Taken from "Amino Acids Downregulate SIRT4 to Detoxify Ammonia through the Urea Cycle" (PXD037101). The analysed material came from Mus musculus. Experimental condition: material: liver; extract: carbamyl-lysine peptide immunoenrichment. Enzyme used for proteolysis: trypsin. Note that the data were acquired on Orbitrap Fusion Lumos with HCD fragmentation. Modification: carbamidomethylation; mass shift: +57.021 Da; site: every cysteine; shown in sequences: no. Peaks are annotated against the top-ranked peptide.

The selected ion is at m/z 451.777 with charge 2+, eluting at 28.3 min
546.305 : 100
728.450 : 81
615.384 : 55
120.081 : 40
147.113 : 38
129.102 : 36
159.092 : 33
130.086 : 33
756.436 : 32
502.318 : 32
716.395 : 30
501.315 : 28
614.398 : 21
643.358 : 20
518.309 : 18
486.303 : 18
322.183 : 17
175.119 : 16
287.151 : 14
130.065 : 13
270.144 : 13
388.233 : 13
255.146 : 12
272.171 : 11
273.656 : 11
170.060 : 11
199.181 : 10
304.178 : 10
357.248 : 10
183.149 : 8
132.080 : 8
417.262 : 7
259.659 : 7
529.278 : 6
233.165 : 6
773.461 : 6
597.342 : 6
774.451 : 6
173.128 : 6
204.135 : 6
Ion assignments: 120.08 = immonium F; 129.10 = y1-H2O; 130.09 = y1-NH3; 147.11 = y1; 273.66 = b4++; 287.15 = b2-NH3; 304.18 = b2; 322.18 = b5++; 357.25 = y3; 417.26 = b3; 518.31 = a4; 529.28 = b4-NH3; 546.31 = b4; 643.36 = b5; 728.45 = a6; 756.44 = b6
Leading candidate: FRLEPLK
Estimated confidence: 90%
Matched intensity: 56%; Bonds covered: 5 of 6; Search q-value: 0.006; From protein: Apolipoprotein B-100 (Apob, E9Q414); Taxon: Mus musculus; Neutral mass: 901.539 Da; Order not fixed by the main ion series: F1-R2